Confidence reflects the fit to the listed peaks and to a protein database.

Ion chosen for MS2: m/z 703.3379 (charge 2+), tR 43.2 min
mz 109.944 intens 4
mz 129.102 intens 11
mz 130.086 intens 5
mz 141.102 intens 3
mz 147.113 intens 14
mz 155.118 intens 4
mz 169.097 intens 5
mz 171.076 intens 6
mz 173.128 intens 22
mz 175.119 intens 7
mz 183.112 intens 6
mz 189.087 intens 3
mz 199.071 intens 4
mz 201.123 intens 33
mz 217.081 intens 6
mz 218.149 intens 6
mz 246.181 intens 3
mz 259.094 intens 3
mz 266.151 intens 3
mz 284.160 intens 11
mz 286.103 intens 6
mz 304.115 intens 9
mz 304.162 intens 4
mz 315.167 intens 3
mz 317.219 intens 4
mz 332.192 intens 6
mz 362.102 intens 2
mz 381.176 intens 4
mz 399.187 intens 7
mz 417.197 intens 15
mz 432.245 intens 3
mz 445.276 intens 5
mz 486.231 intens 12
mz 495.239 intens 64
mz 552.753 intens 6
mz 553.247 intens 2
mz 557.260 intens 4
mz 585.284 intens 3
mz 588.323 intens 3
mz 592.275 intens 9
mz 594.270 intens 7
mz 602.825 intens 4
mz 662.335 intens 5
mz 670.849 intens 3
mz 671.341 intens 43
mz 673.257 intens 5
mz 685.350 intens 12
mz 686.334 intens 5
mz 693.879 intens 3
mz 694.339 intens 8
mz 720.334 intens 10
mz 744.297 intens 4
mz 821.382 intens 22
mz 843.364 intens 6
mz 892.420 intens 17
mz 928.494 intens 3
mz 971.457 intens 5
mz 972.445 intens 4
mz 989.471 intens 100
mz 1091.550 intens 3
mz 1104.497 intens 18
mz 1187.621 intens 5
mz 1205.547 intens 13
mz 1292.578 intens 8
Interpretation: LSTDPATQC(cam)DAVK
Probability: 99%
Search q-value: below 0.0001 | Neutral mass: 1404.661 Da
Explained peaks:
| m/z | ion |
|---|---|
| 147.113 | y(1) |
| 246.181 | y(2) |
| 317.219 | y(3) |
| 432.245 | y(4) |
| 592.275 | y(5) |
| 720.334 | y(6) |
| 821.382 | y(7) |
| 892.420 | y(8) |
| 989.471 | y(9) |
| 495.239 | y(9)^2+ |
| 1104.497 | y(10) |
| 552.753 | y(10)^2+ |
| 1205.547 | y(11) |
| 1292.578 | y(12) |
| 201.123 | b(2) |
| 417.197 | b(4) |
| 585.284 | b(6) |
| 686.334 | b(7) |
| 129.102 | y(1)-18 |
| 130.086 | y(1)-17 |
| 971.457 | y(9)-18 |
| 972.445 | y(9)-17 |
| 486.231 | y(9)-18^2+ |
| 594.270 | y(11)-18^2+ |
| 183.112 | b(2)-18 |
| 284.160 | b(3)-18 |
| 399.187 | b(4)-18 |
| 173.128 | a(2) |
| 141.102 | internal-PA-28 |
| 169.097 | internal-PA |
| 171.076 | internal-ST-18 |
| 189.087 | internal-ST |
| 199.071 | internal-TD-18 |
| 217.081 | internal-TD |
| 286.103 | internal-STD-18 |
| 304.115 | internal-STD |
| 673.257 | internal-PATQC(cam)D |

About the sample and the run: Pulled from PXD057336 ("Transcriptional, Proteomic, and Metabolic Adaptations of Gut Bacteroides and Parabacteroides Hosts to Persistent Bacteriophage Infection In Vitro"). Proteolysis: trypsin. Acquisition details: instrument Orbitrap Exploris 480, fragmentation HCD.